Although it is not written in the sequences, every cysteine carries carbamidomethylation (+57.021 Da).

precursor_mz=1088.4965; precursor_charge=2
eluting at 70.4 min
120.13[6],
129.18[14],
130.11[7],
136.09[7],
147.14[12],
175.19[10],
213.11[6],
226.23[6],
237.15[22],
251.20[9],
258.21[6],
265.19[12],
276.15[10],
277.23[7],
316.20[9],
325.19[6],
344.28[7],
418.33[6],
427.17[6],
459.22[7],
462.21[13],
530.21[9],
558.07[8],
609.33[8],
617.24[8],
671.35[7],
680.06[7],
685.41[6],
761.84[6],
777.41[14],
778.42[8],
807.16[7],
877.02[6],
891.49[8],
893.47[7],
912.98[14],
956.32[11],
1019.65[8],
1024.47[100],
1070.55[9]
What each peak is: 120.13 = immonium F, 129.18 = y1-H2O, 136.09 = immonium Y, 147.14 = y1, 237.15 = a2, 258.21 = y2-H2O, 265.19 = b2, 276.15 = y2, 462.21 = y3, 558.07 = y9-H2O²⁺, 609.33 = y4, 777.41 = y6, 778.42 = y6 13C, 891.49 = y7, 912.98 = y15²⁺, 956.32 = y16²⁺, 1019.65 = y8
Proposed sequence: TYSPDSDDYLKNPAFWEK
Confidence: 0.99
Formula: C100H138N22O33
Monoisotopic mass: 2174.9797 Da
Bond coverage: 9 of 17
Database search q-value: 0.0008

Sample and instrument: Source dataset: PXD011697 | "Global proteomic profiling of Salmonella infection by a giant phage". Sample organism: Salmonella phage SPN3US. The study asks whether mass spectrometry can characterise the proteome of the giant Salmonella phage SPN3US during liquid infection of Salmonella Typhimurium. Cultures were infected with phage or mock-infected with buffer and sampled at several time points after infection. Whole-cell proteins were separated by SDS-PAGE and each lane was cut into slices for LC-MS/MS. The peptides result from digestion with trypsin. Instrument = Orbitrap Fusion Lumos. Expect fragment mass errors of up to 0.5 m/z.